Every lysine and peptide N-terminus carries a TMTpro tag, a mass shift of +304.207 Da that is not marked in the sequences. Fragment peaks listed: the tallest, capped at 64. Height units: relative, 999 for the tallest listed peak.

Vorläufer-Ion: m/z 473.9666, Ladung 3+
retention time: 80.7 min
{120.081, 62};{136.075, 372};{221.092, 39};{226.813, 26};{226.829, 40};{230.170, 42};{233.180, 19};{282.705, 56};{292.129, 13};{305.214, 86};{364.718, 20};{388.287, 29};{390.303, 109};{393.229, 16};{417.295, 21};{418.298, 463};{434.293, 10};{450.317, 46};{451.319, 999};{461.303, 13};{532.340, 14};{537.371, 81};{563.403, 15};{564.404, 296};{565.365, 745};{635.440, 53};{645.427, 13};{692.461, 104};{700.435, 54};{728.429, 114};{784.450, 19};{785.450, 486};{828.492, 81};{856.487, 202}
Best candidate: LFYGALK
Conf.: 0.99
Elemental formula: C57[13C]14H112N10[15N]4O15; Backbone bonds with an ion: 6 of 6; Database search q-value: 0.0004; Protein match: Small ribosomal subunit protein uS7 (rpsG, Q6MJ12)
Fragment ions: 120.081 imm. F; 136.075 imm. Y; 221.092 internal YG; 282.705 y2++; 292.129 internal YGA; 305.214 cleaved tag; 390.303 a1; 418.298 b1; 434.293 y1-NH3; 451.319 y1; 537.371 a2; 564.404 y2; 565.365 b2; 635.440 y3; 692.461 y4; 700.435 a3; 728.429 b3; 785.450 b4; 828.492 a5; 856.487 b5

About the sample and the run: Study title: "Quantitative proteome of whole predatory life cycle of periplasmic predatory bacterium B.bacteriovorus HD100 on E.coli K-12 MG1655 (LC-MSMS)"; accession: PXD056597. The sample was obtained from Bdellovibrio bacteriovorus HD100. Sample details: strain: HD100 and K-12 MG1655; material: cell pellet; genotype: wild type; medium: Ca/HEPES buffer. The sample was digested using trypsin. Which instrument? Orbitrap Fusion Lumos.